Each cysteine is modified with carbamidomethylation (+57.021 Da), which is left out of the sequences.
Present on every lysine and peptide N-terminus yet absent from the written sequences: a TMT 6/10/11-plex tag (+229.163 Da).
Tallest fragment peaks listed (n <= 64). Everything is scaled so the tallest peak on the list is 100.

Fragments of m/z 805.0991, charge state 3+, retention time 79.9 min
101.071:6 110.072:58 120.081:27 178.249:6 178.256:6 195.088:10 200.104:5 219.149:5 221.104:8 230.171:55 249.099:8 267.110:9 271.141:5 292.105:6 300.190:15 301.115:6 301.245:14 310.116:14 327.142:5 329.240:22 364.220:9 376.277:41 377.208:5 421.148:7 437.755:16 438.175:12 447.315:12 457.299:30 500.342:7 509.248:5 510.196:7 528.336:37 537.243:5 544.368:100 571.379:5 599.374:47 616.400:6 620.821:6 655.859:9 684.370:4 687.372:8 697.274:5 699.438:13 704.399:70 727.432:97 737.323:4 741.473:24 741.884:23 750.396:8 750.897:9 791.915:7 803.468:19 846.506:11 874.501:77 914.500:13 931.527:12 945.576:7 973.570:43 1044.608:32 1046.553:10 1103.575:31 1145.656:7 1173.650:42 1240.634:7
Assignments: y1 +K 376.277, y2 +A 447.315, y3 +P 544.368, y4 +C 704.399, y5 +V 803.468, y6 +Q 931.527, y7 +D 1046.553, y8 +G 1103.575, y9 +H 1240.634, y9^2+ 620.821, b1 +V 329.240, b2 +Q 457.299, b3 +A 528.336, b4 +A 599.374, b5 +Q 727.432, b6 +F 874.501, b7 +V 973.570, b8 +A 1044.608, b9 +E 1173.650, b10^2+ +H 655.859, b11^2+ +G 684.370, b12^2+ +D 741.884, y4-NH3 687.372, y6-NH3 914.500, a1 301.245, a3 500.342, a4 571.379, a5 699.438, a6 846.506, a7 945.576, a9 1145.656, int. HG 195.088, int. QA 200.104, int. EH-H2O 249.099, int. EH 267.110, int. QAA 271.141, int. GDQ 301.115, int. HGD 310.116, int. HGDQ 438.175, Q immonium 101.071, H immonium 110.072, F immonium 120.081, whole tag 230.171
Rank 1: VQAAQFVAEHGDQVCPAK - firm, 99%
PTMs: only the fixed ones
Formula: C100[13C]8H171N27[15N]2O31S
Calculated mass: 2412.2626 Da
Share of listed intensity explained: 86%
Cleavages seen: 17 of 17
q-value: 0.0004
Order not fixed by the main ion series: none

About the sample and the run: Organism(s): Desulfitobacterium hafniense DCB-2. For digestion, trypsin was used. Which instrument and fragmentation? Orbitrap Fusion Lumos and HCD.